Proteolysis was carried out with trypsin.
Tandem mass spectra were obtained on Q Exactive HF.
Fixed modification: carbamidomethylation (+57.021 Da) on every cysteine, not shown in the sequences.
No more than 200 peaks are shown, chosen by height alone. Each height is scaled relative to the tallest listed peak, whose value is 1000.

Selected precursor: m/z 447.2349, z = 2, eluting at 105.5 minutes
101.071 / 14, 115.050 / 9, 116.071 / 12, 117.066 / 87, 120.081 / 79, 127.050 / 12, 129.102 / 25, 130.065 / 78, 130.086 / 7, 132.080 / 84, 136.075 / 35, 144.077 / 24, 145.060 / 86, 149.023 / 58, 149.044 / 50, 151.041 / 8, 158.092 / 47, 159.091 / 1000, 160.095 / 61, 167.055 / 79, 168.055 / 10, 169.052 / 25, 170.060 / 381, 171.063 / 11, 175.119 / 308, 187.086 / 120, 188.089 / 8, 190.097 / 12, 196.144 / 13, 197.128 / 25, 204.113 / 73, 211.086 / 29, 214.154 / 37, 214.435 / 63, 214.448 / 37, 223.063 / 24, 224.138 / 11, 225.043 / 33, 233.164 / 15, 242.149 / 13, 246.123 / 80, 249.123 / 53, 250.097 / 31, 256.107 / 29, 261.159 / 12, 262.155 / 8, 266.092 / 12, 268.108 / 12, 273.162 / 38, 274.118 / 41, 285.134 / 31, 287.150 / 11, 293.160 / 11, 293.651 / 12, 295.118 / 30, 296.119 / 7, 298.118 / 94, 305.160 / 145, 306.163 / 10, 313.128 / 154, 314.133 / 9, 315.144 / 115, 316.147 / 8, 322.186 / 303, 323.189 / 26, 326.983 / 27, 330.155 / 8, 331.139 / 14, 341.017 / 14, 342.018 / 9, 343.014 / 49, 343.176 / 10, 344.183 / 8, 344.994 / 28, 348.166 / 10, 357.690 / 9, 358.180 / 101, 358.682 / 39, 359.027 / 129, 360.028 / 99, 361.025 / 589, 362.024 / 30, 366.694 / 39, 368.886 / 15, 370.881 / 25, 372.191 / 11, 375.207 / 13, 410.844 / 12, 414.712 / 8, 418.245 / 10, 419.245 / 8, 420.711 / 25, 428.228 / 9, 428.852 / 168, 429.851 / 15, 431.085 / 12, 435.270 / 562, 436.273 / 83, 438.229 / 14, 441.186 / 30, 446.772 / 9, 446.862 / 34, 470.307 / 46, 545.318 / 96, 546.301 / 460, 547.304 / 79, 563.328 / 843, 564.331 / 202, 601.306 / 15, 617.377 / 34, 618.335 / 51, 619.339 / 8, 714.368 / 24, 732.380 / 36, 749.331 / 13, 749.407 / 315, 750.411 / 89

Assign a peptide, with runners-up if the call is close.
GSWQIFR
ID confidence: almost certain

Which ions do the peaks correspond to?
101.071 is imm. Q; 117.066 is a2; 120.081 is imm. F; 127.050 is b2-H2O; 145.060 is b2; 158.092 is y1-NH3; 159.091 is imm. W; 160.095 is imm. W iso1; 175.119 is y1; 214.154 is internal-QI-CO; 233.164 is internal-IF-CO; 242.149 is internal-QI; 246.123 is internal-SW-CO; 256.107 is internal-SW-H2O; 261.159 is internal-IF; 274.118 is internal-SW; 287.150 is internal-WQ-CO; 305.160 is y2-NH3; 306.163 is y2-NH3 iso1; 313.128 is b3-H2O; 314.133 is b3-H2O iso1; 315.144 is internal-WQ; 316.147 is internal-WQ iso1; 322.186 is y2; 323.189 is y2 iso1; 331.139 is b3; 366.694 is y5-NH3++; 375.207 is y5++; 418.245 is y3-NH3; 428.228 is internal-WQI; 435.270 is y3; 436.273 is y3 iso1; 438.229 is precursor-H2O++; 441.186 is b4-H2O; 545.318 is y4-H2O; 546.301 is y4-NH3; 547.304 is y4-NH3 iso1; 563.328 is y4; 564.331 is y4 iso1; 732.380 is y5-NH3; 749.407 is y5; 750.411 is y5 iso1

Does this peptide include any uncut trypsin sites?
Missed sites: 0.

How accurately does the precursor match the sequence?
Calculated m/z: 447.2350; error: -0.3 ppm.

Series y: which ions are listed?
y1, y2, y3, y4 and y5.

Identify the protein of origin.
Polysulfide reductase chain A (NAMH_1518, B9L6C0, Nautilia profundicola), residues 432 to 438.